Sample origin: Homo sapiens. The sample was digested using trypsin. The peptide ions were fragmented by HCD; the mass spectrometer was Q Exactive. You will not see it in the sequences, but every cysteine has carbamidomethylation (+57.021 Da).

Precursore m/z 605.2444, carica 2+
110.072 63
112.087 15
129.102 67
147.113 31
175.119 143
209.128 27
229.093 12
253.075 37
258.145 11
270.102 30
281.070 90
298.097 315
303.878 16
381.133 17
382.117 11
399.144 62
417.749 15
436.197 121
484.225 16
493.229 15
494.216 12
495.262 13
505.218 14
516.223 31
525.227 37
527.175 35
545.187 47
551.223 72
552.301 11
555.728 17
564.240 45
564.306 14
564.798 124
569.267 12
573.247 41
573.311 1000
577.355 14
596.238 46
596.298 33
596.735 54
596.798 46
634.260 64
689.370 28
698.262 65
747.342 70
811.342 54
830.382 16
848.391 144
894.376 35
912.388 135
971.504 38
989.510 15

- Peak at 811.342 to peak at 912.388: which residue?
  Peak-to-peak difference 101.046; matches threonine (T), residue mass 101.048.

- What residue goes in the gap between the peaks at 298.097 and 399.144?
  A gap of 101.047 fits threonine (T), residue mass 101.048.

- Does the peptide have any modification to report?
  Yes: oxidation on M5 and deamidation on N6.

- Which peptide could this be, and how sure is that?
  CHTIM[Oxidation]N[Deamidated]CTR (near certain, 99%)

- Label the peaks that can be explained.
  298.097 is b2, 848.391 is y7-64, 175.119 is y1, 912.388 is y7, 436.197 is y3, 551.223 is y4, 747.342 is y6-64, 698.262 is y5, 634.260 is y5-64, 110.072 is imm(H), 399.144 is b3, 596.735 is p-17(2+), 811.342 is y6, 596.238 is p-18(2+), 573.247 is p-64(2+), 525.227 is y8(2+), 894.376 is y7-18, 516.223 is y8-18(2+), 270.102 is a2, 381.133 is b3-18, 493.229 is y8-64(2+), 112.087 is imm(R-17), 494.216 is b4-18

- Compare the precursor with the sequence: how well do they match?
  Theoretical m/z 605.2441; mass error +0.5 ppm.

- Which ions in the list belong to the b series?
  b2 and b3.

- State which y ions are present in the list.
  y1, y3, y4, y5, y6, y7 and y8.